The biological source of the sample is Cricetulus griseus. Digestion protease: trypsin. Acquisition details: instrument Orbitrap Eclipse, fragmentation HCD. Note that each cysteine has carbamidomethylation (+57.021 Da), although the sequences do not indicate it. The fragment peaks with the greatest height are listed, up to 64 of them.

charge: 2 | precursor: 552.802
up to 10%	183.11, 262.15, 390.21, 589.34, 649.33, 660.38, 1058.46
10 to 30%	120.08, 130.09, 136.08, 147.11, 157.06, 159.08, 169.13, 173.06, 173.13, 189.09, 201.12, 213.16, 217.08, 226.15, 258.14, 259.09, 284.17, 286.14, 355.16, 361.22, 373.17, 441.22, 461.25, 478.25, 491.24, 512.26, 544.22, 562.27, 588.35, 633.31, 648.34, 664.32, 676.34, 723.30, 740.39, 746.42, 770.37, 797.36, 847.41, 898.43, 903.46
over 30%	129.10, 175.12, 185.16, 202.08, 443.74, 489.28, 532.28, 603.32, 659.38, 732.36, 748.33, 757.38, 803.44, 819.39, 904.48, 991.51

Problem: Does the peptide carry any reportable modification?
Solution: No.

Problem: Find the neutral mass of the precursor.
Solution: Mass (neutral) 1103.589 Da, computed as (m/z − 1.00728) × 2.

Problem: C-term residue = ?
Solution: The residue is arginine (R).

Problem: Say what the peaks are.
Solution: y1+ +R (175.12), y3+ +SV (361.22), y4+ +Q (489.28), y5+ +V (588.35), y6+ +A (659.38), y7+ +S (746.42), y8+ +G (803.44), y9+ +T (904.48), y10+ +S (991.51), b2+ +LS (201.12), y9-H2O++ (443.74), b2-H2O+ (183.11), a2+ (173.13), int SAV (258.14)

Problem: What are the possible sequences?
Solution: LSTGSAVQSVR 99%